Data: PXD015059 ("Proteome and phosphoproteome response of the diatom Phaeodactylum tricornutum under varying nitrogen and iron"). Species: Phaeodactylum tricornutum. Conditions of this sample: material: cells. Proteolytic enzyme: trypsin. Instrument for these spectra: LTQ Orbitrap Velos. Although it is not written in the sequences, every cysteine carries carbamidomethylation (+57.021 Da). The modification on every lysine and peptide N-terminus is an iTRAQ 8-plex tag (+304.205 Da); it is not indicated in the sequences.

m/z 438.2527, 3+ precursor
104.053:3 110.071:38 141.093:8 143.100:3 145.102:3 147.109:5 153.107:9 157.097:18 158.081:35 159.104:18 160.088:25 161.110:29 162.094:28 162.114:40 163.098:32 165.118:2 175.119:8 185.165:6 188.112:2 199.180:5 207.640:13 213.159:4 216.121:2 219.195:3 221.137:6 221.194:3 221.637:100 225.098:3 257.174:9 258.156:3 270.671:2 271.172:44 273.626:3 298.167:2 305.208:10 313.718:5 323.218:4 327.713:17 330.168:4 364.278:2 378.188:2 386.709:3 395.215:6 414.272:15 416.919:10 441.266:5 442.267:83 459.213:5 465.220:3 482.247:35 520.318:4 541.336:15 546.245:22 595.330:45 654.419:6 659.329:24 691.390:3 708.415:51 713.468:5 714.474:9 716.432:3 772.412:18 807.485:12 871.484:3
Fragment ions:
ion	m/z
y1 +R	175.119
y3 +HM[Oxidation]	459.213
y4 +S	546.245
y4 2+	273.626
y5 +I	659.329
y5 2+	330.168
y6 +L	772.412
y6 2+	386.709
y7 +V	871.484
b1 +H	442.267
b1 2+	221.637
b2 +V	541.336
b2 2+	271.172
b3 +L	654.419
b3 2+	327.713
y2-CH4SO	258.156
y3-CH4SO	395.215
y4-CH4SO	482.247
y5-CH4SO	595.330
y5-CH4SO 2+	298.167
y6-CH4SO	708.415
y7-CH4SO	807.485
a1	414.272
prec-CH4SO 3+	416.919
VL-CO internal	185.165
VL internal	213.159
SH internal	225.098
imm M	104.053
imm H	110.071
Top candidate: HVLISHM[Oxidation]R - very high, 99%
Modifications: oxidation on M7
Error: -1.9 ppm
Share of listed intensity explained: 62%
Protein: Aminotransferase (PHATRDRAFT_45701, B7FYK5)
Organism: Phaeodactylum tricornutum
Observed mass: 1311.736 Da
Order not fixed by the main ion series: H6-M7